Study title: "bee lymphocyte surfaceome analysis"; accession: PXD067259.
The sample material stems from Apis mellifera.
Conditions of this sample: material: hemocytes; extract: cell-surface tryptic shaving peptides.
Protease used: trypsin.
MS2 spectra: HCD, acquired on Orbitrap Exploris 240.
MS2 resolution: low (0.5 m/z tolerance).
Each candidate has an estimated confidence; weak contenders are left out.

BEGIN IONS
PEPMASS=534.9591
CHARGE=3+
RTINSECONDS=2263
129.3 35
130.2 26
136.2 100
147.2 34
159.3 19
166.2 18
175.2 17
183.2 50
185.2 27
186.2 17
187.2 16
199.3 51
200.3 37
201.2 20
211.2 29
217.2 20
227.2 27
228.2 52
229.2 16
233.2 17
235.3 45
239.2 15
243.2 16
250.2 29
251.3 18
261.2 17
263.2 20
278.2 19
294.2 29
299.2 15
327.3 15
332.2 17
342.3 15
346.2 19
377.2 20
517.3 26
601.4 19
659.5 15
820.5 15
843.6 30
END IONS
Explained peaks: 129.3 = y1-H2O; 136.2 = Y immonium; 147.2 = y1; 211.2 = b2-NH3; 228.2 = b2; 261.2 = y4^2; 294.2 = y2
Match: LNYVLDNHLQVFK
Reliability: weak
Not ruled out: none
Precursor neutral mass: 1601.855 Da